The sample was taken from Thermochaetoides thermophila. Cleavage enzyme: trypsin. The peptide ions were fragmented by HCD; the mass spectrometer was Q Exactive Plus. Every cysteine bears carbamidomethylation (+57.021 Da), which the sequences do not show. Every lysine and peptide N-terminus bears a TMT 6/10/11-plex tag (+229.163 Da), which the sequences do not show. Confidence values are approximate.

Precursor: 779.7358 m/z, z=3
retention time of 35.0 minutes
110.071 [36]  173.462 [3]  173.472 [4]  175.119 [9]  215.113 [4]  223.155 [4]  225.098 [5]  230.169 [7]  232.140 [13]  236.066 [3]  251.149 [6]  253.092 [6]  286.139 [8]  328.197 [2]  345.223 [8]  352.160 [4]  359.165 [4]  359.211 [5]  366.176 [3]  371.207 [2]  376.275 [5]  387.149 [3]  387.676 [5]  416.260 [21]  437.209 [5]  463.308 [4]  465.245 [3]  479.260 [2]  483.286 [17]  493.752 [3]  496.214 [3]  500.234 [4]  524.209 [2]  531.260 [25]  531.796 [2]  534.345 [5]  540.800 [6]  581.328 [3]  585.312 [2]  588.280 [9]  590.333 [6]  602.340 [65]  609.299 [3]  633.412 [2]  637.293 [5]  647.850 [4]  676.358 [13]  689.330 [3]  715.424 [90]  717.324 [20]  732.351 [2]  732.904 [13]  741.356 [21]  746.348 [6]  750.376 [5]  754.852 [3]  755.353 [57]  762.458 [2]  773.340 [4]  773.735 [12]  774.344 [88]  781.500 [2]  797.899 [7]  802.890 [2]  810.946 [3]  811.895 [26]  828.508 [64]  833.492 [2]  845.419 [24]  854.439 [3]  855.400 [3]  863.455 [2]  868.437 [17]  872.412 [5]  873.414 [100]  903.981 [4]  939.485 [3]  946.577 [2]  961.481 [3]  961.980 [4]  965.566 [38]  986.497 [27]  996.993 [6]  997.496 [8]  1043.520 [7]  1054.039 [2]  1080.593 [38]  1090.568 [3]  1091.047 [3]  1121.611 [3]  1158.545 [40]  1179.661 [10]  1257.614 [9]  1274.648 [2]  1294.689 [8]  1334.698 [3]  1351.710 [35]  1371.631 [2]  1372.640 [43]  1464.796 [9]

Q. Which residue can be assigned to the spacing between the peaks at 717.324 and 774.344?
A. Here the gap is 57.020, a match for glycine (G) with its residue mass of 57.021.

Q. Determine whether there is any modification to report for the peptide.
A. No, nothing to report.

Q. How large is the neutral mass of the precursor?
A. 2336.186 Da. Working: subtract the proton mass 1.00728 from the m/z, then multiply by 3.

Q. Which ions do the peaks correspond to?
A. b7 = 873.414 | y6 = 715.424 | b6 = 774.344 | y5 = 602.340 | y7 = 828.508 | b13²⁺ = 755.353 | b12 = 1372.640 | b10 = 1158.545 | y9 = 1080.593 | y8 = 965.566 | H immonium = 110.071 | y12 = 1351.710 | b8 = 986.497 | b14²⁺ = 811.895 | b3 = 531.260 | a7 = 845.419 | y4 = 416.260 | b5 = 717.324 | b15²⁺ = 868.437 | y8²⁺ = 483.286 | y13²⁺ = 732.904 | y12²⁺ = 676.358 | y2 = 232.140 | p-H2O³⁺ = 773.735 | y10 = 1179.661 | b4 = 588.280 | y13 = 1464.796 | b11 = 1257.614 | y1 = 175.119 | internal EGV = 286.139 | b17²⁺ M+1 = 997.496 | y3 = 345.223 | y11 = 1294.689 | b9 = 1043.520 | cleaved tag = 230.169 | b13-H2O²⁺ = 746.348 | y10²⁺ = 590.333 | internal HL = 251.149 | internal DH = 253.092 | y9²⁺ = 540.800 | b17²⁺ = 996.993 | internal DH-CO = 225.098 | b1 = 359.211 | internal VDH = 352.160 | internal HL-CO = 223.155 | b16²⁺ M+1 = 961.980 | y2-NH3 = 215.113 | y11²⁺ = 647.850 | y17²⁺ = 903.981 | a5 = 689.330 | internal DHL = 366.176 | internal GDVD = 387.149 | b16²⁺ = 961.481 | y15²⁺ = 810.946 | b7-H2O = 855.400 | internal VDHL = 465.245 | y10-H2O²⁺ = 581.328 | y5-NH3 = 585.312 | b14-H2O²⁺ = 802.890 | internal IWA = 371.207 | y3-NH3 = 328.197 | internal DHLI = 479.260 | y9-H2O²⁺ = 531.796

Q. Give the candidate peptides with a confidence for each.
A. EGDGEGVIGDVDHLIWAIGR
Match confidence: 99%

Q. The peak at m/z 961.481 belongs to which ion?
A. It is b16²⁺ at m/z 961.481: the first 16 residues (EGDGEGVIGDVDHLIW), charge 2+.

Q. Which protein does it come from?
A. Glutathione reductase (CTHT_0001910, G0RZ70, Chaetomium thermophilum), residues 259 to 278.

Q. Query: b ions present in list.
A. b1, b3, b4, b5, b6, b7, b8, b9, b10, b11, b12, b13, b14, b15, b16 and b17.